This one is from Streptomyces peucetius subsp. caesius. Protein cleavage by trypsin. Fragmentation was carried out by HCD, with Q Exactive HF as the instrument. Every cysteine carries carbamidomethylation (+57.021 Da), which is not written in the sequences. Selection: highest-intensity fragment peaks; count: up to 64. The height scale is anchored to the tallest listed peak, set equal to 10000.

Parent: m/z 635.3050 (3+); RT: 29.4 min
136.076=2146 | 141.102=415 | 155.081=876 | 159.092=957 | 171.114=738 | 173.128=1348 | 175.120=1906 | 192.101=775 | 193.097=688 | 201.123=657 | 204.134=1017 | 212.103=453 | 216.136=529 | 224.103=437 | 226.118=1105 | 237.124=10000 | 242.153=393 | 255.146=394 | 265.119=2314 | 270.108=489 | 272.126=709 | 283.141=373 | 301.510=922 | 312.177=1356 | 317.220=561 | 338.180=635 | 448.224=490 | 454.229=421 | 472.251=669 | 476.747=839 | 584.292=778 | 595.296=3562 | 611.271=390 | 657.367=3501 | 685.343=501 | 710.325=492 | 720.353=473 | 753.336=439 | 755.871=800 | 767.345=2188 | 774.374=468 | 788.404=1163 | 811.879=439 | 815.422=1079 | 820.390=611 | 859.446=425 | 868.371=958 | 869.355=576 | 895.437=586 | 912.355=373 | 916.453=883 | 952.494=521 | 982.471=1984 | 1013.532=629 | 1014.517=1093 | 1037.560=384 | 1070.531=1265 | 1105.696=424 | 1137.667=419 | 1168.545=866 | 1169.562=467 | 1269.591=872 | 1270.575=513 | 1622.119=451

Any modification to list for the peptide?
No, there is none to report.

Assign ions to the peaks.
m/z 175.120: y1
m/z 312.177: y2
m/z 595.296: y5
m/z 710.325: y6
m/z 767.345: y7
m/z 895.437: y8
m/z 448.224: y8++
m/z 982.471: y9
m/z 1168.545: y10
m/z 1269.591: y11
m/z 720.353: y13++
m/z 755.871: y14++
m/z 820.390: y15++
m/z 265.119: b2
m/z 811.879: y15-NH3++
m/z 237.124: a2
m/z 155.081: GP internal
m/z 171.114: AV internal
m/z 173.128: VT-CO internal
m/z 201.123: VT internal
m/z 216.136: SK internal
m/z 270.108: DGP internal
m/z 272.126: EAA internal
m/z 136.076: immonium Y
m/z 159.092: immonium W

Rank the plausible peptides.
TYEAAVTWSKGDGPEHR, 0.99

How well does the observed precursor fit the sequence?
The error is +3.7 ppm relative to the theoretical m/z of 635.3026.